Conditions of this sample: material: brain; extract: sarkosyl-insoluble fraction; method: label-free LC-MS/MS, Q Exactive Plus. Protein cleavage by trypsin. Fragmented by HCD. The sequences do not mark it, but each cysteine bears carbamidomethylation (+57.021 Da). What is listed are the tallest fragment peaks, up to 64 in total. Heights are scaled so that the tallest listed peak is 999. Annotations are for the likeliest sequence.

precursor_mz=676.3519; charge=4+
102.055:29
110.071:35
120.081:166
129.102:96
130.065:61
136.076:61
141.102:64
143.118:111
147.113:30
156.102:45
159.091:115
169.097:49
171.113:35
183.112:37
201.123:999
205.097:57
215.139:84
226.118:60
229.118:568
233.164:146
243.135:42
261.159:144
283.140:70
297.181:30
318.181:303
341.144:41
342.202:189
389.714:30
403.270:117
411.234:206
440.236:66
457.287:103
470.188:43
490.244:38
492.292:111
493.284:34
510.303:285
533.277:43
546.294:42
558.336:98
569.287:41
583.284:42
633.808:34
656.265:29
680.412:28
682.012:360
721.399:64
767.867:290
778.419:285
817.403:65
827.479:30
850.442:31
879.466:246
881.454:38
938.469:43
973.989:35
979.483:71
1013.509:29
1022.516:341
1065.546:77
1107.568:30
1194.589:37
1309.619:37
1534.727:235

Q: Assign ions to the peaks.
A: immonium E = 102.06, immonium F = 120.08, y1-H2O = 129.10, immonium Y = 136.08, PA-CO internal = 141.10, GI-CO internal = 143.12, y1 = 147.11, immonium W = 159.09, PA internal = 169.10, GI internal = 171.11, a2 = 201.12, FG internal = 205.10, PQ internal = 226.12, b2 = 229.12, LF-CO internal = 233.16, LF internal = 261.16, PAN internal = 283.14, LFG internal = 318.18, PQD internal = 341.14, b3 = 342.20, y7++ = 389.71, PANK internal = 411.23, y8++ = 440.24, y4 = 457.29, PQDE internal = 470.19, PANKV internal = 510.30, y9++ = 533.28, b5 = 546.29, y5 = 558.34, PQDEW internal = 656.27, y18+++ = 682.01, y6 = 721.40, y13++ = 767.87, y7 = 778.42, y14++ = 817.40, y8 = 879.47, y15++ = 881.45, y16++ = 938.47, y17++ = 973.99, y18-H2O++ = 1013.51, y18++ = 1022.52, y9 = 1065.55, y20++ = 1107.57, y10 = 1194.59, y11 = 1309.62, y13 = 1534.73

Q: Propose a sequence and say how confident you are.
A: {"DILFGIPANKVPQDEWTGYTPRGK": 0.99}

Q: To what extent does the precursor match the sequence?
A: -2.9 ppm, based on a calculated m/z of 676.3539.

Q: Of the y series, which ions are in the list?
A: y1, y4, y5, y6, y7, y8, y9, y10, y11, y13, y14, y15, y16, y17, y18 and y20.

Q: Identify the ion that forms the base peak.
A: m/z 201.123 is labelled a2, which refers to the first 2 residues (DI), charge 1+, minus CO.

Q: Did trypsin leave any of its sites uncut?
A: Yes; the enzyme missed 2, after K10 and R22.